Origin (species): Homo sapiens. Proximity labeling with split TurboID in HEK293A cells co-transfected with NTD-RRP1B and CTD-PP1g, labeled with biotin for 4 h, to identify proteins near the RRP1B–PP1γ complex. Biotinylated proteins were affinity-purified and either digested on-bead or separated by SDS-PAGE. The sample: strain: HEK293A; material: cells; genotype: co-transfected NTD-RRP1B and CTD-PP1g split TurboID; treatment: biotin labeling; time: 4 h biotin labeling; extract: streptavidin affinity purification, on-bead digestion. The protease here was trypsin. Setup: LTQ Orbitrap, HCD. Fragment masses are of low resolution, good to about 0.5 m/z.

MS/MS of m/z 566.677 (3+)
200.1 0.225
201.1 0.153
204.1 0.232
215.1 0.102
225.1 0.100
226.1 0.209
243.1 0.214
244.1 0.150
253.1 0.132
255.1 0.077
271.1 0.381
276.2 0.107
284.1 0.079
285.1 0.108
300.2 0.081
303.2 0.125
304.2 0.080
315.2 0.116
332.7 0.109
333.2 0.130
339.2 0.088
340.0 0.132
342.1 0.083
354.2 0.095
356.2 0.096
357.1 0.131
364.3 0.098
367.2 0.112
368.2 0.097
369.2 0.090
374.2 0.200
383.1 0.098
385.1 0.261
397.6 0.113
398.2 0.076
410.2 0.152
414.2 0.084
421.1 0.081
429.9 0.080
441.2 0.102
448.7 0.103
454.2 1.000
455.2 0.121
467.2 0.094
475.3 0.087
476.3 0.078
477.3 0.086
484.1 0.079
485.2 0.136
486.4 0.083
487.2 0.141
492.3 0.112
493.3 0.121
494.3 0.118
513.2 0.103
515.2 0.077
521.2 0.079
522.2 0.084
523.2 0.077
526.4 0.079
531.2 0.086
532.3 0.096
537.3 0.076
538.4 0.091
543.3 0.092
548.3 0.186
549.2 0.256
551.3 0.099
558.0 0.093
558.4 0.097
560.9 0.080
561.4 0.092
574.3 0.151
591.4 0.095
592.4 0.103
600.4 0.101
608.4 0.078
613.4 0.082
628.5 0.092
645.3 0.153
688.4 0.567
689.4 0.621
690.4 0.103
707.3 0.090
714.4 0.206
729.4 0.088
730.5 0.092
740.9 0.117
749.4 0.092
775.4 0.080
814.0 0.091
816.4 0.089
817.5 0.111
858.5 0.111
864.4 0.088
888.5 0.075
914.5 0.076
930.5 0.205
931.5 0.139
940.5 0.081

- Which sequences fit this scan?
  ASLGKVGVKEELLAVGK
ID confidence: 0.99

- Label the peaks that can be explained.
  y2 +GK: 204.1
y3 +V: 303.2
y4 +A: 374.2
y5 +L: 487.2
y6 +L: 600.4
y7 +E: 729.4
y8 +E: 858.5
y8++: 429.9
y16++: 814.0
b7: 613.4
b14-H2O++: 689.4
y10++ or y16+++: 543.3

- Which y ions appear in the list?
  y2, y3, y4, y5, y6, y7, y8 and y16.